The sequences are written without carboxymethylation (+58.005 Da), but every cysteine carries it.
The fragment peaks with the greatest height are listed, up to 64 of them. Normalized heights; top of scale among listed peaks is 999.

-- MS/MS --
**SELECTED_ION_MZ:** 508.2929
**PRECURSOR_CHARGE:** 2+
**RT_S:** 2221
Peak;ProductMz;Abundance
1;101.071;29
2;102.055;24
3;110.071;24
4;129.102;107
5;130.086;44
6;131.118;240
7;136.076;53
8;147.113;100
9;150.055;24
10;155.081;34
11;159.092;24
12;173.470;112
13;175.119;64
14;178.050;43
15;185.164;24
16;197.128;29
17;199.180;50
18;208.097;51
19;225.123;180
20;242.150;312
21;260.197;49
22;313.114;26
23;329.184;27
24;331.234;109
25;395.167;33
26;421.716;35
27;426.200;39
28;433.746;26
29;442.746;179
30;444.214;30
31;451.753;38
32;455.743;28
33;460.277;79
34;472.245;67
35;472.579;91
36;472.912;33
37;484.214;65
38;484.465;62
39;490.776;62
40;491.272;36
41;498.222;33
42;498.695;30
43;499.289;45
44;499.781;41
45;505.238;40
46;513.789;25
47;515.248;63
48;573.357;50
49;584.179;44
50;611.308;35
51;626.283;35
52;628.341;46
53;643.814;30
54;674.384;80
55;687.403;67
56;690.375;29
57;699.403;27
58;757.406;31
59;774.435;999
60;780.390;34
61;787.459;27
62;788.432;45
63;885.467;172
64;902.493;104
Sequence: LQSNLEALK, probability 0.99
Modifications: none
Chemical formula: C44H78N12O15
Calculated mass: 1014.5710 Da
Precursor mass error: +0.3 ppm
Bond coverage: 8 of 8
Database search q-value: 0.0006
Neutral mass: 1014.571 Da
Order not shown by the fragments: none
Annotation: 101.071 -> immonium Q | 102.055 -> immonium E | 129.102 -> y1-H2O | 130.086 -> y1-NH3 | 147.113 -> y1 | 225.123 -> b2-NH3 | 242.150 -> b2 | 260.197 -> y2 | 329.184 -> b3 | 331.234 -> y3 | 426.200 -> b4-NH3 | 442.746 -> y8-H2O 2+ | 451.753 -> y8 2+ | 460.277 -> y4 | 499.289 -> parent-H2O 2+ | 499.781 -> parent-NH3 2+ | 573.357 -> y5 | 687.403 -> y6 | 757.406 -> y7-NH3 | 774.435 -> y7 | 885.467 -> y8-NH3 | 902.493 -> y8

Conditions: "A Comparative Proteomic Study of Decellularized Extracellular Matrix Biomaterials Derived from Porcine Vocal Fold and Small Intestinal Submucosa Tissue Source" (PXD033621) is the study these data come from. In terms of species, the sample is from Sus scrofa. Conditions of this sample: material: vocal fold; treatment: decellularized. The protease used was trypsin. For these measurements the instrument was Orbitrap Fusion.